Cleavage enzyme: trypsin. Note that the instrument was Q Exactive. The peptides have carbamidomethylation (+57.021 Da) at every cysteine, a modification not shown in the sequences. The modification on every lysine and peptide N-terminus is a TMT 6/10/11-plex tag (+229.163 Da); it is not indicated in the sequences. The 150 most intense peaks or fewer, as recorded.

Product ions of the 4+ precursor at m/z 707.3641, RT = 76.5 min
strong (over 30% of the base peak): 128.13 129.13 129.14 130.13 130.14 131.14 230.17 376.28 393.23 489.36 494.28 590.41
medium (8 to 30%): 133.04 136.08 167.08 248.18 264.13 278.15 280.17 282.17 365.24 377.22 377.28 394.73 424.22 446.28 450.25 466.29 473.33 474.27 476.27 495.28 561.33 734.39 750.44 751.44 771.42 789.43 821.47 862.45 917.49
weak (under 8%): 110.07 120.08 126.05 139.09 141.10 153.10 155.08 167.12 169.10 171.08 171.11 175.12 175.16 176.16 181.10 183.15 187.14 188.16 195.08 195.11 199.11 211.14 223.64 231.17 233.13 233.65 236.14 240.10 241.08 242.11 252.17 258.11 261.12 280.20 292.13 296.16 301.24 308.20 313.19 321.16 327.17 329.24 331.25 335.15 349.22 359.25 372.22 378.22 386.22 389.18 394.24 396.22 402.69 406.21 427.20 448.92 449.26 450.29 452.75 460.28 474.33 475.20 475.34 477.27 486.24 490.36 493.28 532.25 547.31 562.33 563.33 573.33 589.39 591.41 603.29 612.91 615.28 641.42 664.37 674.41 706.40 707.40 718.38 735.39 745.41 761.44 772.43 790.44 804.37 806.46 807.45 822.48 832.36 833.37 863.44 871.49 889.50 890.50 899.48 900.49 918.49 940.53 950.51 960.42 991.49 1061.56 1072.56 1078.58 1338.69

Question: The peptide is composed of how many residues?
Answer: 20 residues in total.

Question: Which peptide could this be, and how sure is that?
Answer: YTPPTQPPIS[+79.9663]PPYQEACTLK - fairly high, 85%

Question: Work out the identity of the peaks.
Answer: 128.13 (tag reporter), 129.13 (tag reporter), 129.14 (tag reporter), 130.13 (tag reporter), 130.14 (tag reporter), 131.14 (tag reporter), 133.04 (C(cam) immonium), 136.08 (Y immonium), 167.12 (int(PP-CO)), 171.11 (int(TP-CO)), 181.10 (int(TP-H2O)), 183.15 (int(PI-CO)), 195.11 (int(PP)), 199.11 (int(TP)), 211.14 (int(PI)), 230.17 (cleaved tag), 231.17 (cleaved tag 13C), 233.13 (int(PY-CO)), 240.10 (int(QE-H2O)), 258.11 (int(QE)), 261.12 (int(PY)), 264.13 (int(YQ-CO)), 278.15 (int(TPP-H2O)), 292.13 (int(YQ)), 296.16 (int(TPP)), 308.20 (int(PPI)), 327.17 (int(PTQ)), 359.25 (y1-NH3), 365.24 (a1), 376.28 (y1), 377.28 (y1 13C), 389.18 (int(PYQ)), 393.23 (b1), 394.24 (b1 13C), 424.22 (int(PPTQ)), 466.29 (a2), 475.20 (int(PPIS[+79.9663])), 476.27 (b2-H2O), 477.27 (b2-H2O 13C), 486.24 (int(PPYQ)), 489.36 (y2), 490.36 (y2 13C), 494.28 (b2), 495.28 (b2 13C), 573.33 (b3-H2O), 590.41 (y3), 591.41 (y3 13C), 615.28 (int(PPYQE)), 718.38 (y10++), 750.44 (y4), 751.44 (y4 13C), 761.44 (a5), 771.42 (b5-H2O), 772.43 (b5-H2O 13C), 789.43 (b5), 790.44 (b5 13C), 821.47 (y5), 822.48 (y5 13C), 889.50 (a6), 890.50 (a6 13C), 899.48 (b6-H2O), 900.49 (b6-H2O 13C), 917.49 (b6), 918.49 (b6 13C), 950.51 (y6), 1061.56 (y7-NH3), 1078.58 (y7), 1338.69 (y9)